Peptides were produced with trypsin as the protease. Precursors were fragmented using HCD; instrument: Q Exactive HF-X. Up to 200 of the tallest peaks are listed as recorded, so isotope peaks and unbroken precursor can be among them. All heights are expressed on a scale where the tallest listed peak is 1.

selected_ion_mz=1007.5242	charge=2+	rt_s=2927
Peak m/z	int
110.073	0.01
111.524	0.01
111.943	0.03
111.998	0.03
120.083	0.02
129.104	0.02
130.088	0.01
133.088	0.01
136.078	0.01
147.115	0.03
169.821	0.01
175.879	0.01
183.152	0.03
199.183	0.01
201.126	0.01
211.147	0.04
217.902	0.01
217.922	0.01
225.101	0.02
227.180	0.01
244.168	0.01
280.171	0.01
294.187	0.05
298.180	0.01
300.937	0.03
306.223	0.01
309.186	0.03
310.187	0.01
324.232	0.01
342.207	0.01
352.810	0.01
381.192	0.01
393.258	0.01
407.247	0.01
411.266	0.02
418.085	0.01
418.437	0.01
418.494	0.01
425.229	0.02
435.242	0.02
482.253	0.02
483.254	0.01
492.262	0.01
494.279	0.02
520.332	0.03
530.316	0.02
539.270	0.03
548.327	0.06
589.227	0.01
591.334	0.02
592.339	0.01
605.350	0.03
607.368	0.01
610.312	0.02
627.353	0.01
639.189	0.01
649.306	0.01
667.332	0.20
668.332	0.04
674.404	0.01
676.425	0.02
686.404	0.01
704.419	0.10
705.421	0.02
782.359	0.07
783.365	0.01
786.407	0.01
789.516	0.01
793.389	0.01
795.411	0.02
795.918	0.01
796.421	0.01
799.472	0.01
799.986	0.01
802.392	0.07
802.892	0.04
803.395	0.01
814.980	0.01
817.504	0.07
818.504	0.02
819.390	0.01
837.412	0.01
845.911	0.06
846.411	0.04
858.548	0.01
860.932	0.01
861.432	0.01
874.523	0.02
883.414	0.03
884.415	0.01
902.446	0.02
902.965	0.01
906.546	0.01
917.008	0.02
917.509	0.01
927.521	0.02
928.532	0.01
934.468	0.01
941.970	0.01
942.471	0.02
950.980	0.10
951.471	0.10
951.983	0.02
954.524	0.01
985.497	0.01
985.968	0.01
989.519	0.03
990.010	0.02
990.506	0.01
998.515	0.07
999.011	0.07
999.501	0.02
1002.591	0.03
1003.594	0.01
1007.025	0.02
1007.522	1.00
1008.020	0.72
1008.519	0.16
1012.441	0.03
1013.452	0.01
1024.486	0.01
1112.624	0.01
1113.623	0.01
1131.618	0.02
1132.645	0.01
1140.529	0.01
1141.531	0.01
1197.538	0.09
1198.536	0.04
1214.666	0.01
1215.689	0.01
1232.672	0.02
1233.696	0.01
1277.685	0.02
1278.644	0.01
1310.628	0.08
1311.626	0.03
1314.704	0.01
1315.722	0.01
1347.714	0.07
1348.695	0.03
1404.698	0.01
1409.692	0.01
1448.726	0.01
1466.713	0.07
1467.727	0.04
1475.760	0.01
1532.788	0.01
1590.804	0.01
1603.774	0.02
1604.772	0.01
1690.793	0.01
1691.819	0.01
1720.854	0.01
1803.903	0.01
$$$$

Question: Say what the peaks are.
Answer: 147.115 is y1 | 294.187 is y2 | 425.229 is y3 | 482.253 is y4 | 539.270 is y5 | 610.312 is y6 | 667.332 is y7 | 782.359 is y8 | 883.414 is y9 | 1012.441 is y10 | 1140.529 is y11 | 1197.538 is y12 | 1310.628 is y13 | 1409.692 is y14 | 1466.713 is y15 | 1603.774 is y16 | 802.392 is y16++ | 1690.793 is y17 | 845.911 is y17++ | 1803.903 is y18 | 902.446 is y18++ | 950.980 is y19++ | 211.147 is b2 | 324.232 is b3 | 411.266 is b4 | 548.327 is b5 | 605.350 is b6 | 704.419 is b7 | 817.504 is b8 | 874.523 is b9 | 1002.591 is b10 | 1131.618 is b11 | 1232.672 is b12 | 1347.714 is b13 | 1475.760 is b15 | 1532.788 is b16 | 795.411 is b17++ | 1720.854 is b18 | 860.932 is b18++ | 934.468 is b19++ | 129.104 is y1-H2O | 130.088 is y1-NH3 | 793.389 is y16-H2O++ | 941.970 is y19-H2O++ | 942.471 is y19-NH3++ | 306.223 is b3-H2O | 393.258 is b4-H2O | 530.316 is b5-H2O | 686.404 is b7-H2O | 1214.666 is b12-H2O | 786.407 is b17-H2O++ | 183.152 is a2 | 520.332 is a5 | 676.425 is a7 | 998.515 is precursor-H2O++ | 1007.522 is precursor++ | 201.126 is LS internal | 225.101 is SH internal | 280.171 is PLS-H2O internal | 298.180 is PLS internal | 381.192 is SHGV internal | 407.247 is HGVL internal | 435.242 is PLSH internal | 492.262 is PLSHG internal | 591.334 is PLSHGV internal | 110.073 is immonium H | 120.083 is immonium F | 483.254 is y4 13C | 592.339 is PLSHGV internal 13C | 668.332 is y7 13C | 705.421 is b7 13C | 783.365 is y8 13C | 795.918 is b17++ 13C | 796.421 is b17++ 13C2 | 802.892 is y16++ 13C | 803.395 is y16++ 13C2 | 818.504 is b8 13C | 846.411 is y17++ 13C | 861.432 is b18++ 13C | 884.415 is y9 13C | 999.011 is precursor-H2O++ 13C | 1003.594 is b10 13C | 1008.020 is precursor++ 13C | 1008.519 is precursor++ 13C2 | 1013.452 is y10 13C | 1141.531 is y11 13C | 1198.536 is y12 13C | 1311.626 is y13 13C | 1467.727 is y15 13C | 1604.772 is y16 13C

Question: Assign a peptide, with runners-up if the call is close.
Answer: IPLSHGVLGQETN[Deamidated]GAGGMFK
Conf.: high, 99%

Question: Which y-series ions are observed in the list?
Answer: y1, y2, y3, y4, y5, y6, y7, y8, y9, y10, y11, y12, y13, y14, y15, y16, y17, y18 and y19.